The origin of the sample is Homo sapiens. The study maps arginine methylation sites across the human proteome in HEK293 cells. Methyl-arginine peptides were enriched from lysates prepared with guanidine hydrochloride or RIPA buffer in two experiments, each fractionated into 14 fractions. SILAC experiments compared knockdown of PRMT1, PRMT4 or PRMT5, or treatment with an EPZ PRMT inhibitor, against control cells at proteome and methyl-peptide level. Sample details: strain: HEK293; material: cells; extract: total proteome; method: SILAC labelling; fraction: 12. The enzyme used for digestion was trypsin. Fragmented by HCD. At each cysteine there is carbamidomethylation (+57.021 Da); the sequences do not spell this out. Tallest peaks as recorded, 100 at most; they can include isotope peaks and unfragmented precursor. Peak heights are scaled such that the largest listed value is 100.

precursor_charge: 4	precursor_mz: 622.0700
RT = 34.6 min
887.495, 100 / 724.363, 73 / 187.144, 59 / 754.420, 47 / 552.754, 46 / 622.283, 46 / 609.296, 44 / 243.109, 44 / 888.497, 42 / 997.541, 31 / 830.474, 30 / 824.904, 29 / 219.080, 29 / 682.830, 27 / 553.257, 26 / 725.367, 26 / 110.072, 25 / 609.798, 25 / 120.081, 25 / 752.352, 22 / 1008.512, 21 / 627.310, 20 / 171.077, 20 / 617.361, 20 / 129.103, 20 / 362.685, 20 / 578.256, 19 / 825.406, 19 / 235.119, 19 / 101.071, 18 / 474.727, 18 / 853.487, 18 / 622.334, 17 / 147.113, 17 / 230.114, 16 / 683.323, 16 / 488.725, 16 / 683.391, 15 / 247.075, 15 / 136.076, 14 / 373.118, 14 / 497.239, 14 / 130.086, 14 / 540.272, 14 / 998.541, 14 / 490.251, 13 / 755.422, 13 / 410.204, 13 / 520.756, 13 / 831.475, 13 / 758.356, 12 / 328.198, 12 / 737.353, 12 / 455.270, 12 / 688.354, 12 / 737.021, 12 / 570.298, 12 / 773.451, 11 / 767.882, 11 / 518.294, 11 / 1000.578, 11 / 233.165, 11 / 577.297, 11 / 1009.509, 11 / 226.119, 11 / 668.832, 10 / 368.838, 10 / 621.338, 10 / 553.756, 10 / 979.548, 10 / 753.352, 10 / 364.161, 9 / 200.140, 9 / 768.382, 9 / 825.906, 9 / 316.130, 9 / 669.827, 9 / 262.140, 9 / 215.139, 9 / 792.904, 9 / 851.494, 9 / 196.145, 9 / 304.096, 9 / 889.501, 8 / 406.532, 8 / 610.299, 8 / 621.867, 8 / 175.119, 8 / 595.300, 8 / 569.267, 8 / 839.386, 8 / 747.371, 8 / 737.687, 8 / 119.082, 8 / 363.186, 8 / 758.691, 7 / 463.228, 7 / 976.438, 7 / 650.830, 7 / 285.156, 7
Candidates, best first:
1. M[Oxidation]VRHPDSHQLFIGNLPHEVDK: 0.90
Molecular formula: C109H169N33O32S
Monoisotopic mass: 2484.2332 Da
Bond coverage: 15 of 20
Taxon: Homo sapiens
Neutral mass: 2484.251 Da
Residues the ladder does not order: M1-H4, P5-D6, E18-V19
Interpreted peaks:
147.113: y1
262.140: y2
490.251: y4
627.310: y5
724.363: y6
362.685: y6++
1008.512: y9
540.272: b4
752.352: b6
839.386: b7
976.438: b8
488.725: b8++
552.754: b9++
368.838: b9+++
609.296: b10++
406.532: b10+++
682.830: b11++
767.882: b13++
824.904: b14++
129.103: y1-H2O
130.086: y1-NH3
688.354: b6-CH4SO
285.156: internal-IGN
364.161: internal-PHE
463.228: internal-PHEV
578.256: internal-PHEVD
101.071: Q immonium
110.072: H immonium
120.081: F immonium
363.186: y6++ iso1
553.257: b9++ iso1
553.756: b9++ iso2
609.798: b10++ iso1
610.299: b10++ iso2
725.367: y6 iso1
753.352: b6 iso1
768.382: b13++ iso1
825.406: b14++ iso1
825.906: b14++ iso2
1009.509: y9 iso1